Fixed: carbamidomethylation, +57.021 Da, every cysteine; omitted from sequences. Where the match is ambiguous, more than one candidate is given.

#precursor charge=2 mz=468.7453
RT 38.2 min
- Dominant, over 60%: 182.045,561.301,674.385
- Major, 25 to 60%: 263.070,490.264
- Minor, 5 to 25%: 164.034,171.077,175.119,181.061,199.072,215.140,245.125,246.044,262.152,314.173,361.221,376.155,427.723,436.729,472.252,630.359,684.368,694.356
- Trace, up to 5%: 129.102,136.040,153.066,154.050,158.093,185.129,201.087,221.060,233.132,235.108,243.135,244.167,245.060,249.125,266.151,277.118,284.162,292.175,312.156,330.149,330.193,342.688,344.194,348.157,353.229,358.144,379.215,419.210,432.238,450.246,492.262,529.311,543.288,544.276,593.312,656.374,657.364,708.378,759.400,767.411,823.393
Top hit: LETTGLM(+15.99)R
Probability: 90%
Not ruled out: none found
Mods: oxidation on M7
Error: +1.5 ppm
Matched intensity: 10%
Bonds covered: 5 of 7
Measured neutral mass: 935.476 Da
Residues the ladder does not order: G5-M7
Annotation:
y1	175.119
y4	492.262
y5	593.312
y6	694.356
y7	823.393
b2	243.135
y1-NH3	158.093
y5-CH4SO	529.311
y6-CH4SO	630.359
y7-CH4SO	759.400
a2	215.140
Another precursor seems to contribute: DM(+15.99)LAEVSR/2 at m/z 468.73, with y2 262.152, b2 263.070, y3 361.221, b3 376.155, y4 490.264, y5 561.301, y6 674.385

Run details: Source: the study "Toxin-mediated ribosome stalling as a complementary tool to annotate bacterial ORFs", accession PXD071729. The sample was sourced from Mycobacterium tuberculosis H37Rv. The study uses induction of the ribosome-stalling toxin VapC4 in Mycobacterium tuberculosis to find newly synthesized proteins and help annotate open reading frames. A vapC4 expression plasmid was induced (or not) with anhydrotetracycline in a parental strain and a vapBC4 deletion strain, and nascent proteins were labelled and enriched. Protease: trypsin. Which instrument? Orbitrap Eclipse.